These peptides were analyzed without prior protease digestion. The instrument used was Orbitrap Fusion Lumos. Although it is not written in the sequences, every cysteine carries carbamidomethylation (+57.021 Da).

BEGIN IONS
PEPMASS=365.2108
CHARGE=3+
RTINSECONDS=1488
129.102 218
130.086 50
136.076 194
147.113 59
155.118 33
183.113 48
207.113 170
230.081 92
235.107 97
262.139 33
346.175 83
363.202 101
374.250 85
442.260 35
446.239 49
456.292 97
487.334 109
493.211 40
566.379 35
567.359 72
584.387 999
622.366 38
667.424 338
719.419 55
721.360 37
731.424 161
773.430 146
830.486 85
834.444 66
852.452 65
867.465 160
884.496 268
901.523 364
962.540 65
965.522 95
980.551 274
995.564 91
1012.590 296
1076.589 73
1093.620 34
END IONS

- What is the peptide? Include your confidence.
  KAYM(ox)PLRAK, very high

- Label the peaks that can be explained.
  m/z 129.10: y1-H2O
m/z 130.09: y1-NH3
m/z 136.08: immonium Y
m/z 147.11: y1
m/z 183.11: b2-NH3
m/z 346.18: b3-NH3
m/z 363.20: b3
m/z 374.25: y3
m/z 446.24: b4-CH4SO
m/z 487.33: y4
m/z 493.21: b4-NH3
m/z 567.36: y5-NH3
m/z 584.39: y5
m/z 667.42: y6-CH4SO
m/z 731.42: y6
m/z 830.49: y7-CH4SO
m/z 901.52: y8-CH4SO
m/z 965.52: y8
m/z 1093.62: prec

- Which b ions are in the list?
  b3.

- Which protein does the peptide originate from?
  PHD finger protein 19 (PHF19, Q5T6S3), residues 480 to 488.

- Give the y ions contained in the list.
  y1, y3, y4, y5, y6 and y8.